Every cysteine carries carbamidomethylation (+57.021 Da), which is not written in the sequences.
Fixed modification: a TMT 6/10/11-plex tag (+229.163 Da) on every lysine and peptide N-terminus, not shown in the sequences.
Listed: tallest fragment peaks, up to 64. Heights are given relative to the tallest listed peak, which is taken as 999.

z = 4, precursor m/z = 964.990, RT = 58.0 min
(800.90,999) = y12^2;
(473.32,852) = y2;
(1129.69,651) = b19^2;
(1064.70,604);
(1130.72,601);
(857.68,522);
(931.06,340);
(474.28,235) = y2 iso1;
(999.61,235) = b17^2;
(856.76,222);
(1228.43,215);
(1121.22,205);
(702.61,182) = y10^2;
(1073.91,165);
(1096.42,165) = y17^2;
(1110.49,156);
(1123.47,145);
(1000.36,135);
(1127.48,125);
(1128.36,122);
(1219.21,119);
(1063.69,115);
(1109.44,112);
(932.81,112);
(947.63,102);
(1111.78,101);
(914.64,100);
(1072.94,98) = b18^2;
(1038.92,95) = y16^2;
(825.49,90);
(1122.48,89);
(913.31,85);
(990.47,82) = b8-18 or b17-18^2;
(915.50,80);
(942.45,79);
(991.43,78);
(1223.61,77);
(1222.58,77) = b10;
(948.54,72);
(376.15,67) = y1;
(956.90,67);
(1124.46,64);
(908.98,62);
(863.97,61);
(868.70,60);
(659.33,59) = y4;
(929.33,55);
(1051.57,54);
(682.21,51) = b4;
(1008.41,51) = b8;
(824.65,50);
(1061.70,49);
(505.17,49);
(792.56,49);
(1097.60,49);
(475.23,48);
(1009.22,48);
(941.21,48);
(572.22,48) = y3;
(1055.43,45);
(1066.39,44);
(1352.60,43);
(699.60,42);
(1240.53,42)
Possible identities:
* YSSDPTGALTEDSIDDTFLPVPEYINQSVPK | 90%
Chemical formula: C167[13C]8H268N36[15N]2O59
Theoretical neutral mass: 3855.9348 Da
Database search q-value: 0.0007
Observed mass: 3855.931 Da
Residues the ladder does not order: Y1-D4, P5-A8, L9-T10, E11-I14, D16-T17, P20-V21, P22-Q27

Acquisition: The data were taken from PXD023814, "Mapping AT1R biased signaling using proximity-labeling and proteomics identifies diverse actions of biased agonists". The sample derives from Homo sapiens. Recorded for this sample: material: cells (streptavidin-enriched proximity-labeled proteins); genotype: doxycycline-inducible AT1R-APEX overexpression; extract: biotin-streptavidin enrichment; method: TMT multiplexed labeling, Orbitrap. Proteolysis was carried out with trypsin. Fragmentation technique: CID. Fragment tolerance: 0.5 m/z.